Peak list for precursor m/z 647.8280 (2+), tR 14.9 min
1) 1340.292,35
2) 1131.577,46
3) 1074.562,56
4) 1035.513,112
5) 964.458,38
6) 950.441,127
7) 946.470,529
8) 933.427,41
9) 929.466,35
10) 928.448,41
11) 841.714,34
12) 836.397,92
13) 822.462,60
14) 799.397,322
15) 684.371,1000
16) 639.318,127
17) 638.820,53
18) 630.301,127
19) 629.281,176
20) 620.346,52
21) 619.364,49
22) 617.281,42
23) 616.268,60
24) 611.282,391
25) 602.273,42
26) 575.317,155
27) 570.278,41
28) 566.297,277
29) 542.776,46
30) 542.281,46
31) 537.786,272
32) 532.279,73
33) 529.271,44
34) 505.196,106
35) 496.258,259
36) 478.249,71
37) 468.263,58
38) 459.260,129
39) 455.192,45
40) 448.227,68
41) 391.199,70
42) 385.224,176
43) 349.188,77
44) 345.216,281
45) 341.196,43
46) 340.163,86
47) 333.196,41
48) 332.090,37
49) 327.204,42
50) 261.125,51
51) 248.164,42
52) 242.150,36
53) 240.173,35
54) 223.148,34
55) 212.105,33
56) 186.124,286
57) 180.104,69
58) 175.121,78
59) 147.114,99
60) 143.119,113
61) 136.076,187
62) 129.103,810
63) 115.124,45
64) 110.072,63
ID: FGKYDPQNPTK [near certain]
Molecular formula: C59H87N15O18
Precursor error: +4.7 ppm
Intensity explained: 58%
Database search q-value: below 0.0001
Protein: Dissimilatory sulfite reductase beta subunit (SAMN02745219_00873, A0A1M6DA33)
Location: 8-18
Neutral mass: 1293.641 Da
Order not shown by the fragments: F1-K3, P6-Q7
Labelled peaks: 147.11 [y1], 248.16 [y2], 345.22 [y3], 459.26 [y4], 684.37 [y6], 799.40 [y7], 333.20 [b3], 496.26 [b4], 611.28 [b5], 836.40 [b7], 950.44 [b8], 129.10 [y1-H2O], 327.20 [y3-H2O], 391.20 [y7-H2O++], 478.25 [b4-H2O], 468.26 [a4], 638.82 [parent-H2O++], 639.32 [parent-NH3++], 186.12 [internal GK], 212.11 [internal NP], 340.16 [internal PQN], 349.19 [internal GKY], 455.19 [internal DPQN], 136.08 [imm(Y)]

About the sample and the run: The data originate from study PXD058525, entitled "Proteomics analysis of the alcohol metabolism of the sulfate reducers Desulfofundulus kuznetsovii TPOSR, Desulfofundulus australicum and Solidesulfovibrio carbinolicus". Sample conditions: material: cells; genotype: wild type; treatment: electron donor: methanol; dose: 20 mM; medium: sulfate basal medium with cobalt and vitamin B12; time: mid-exponential phase. Peptides were produced with trypsin as the protease. Spectra from Orbitrap Exploris 480, fragmentation method HCD.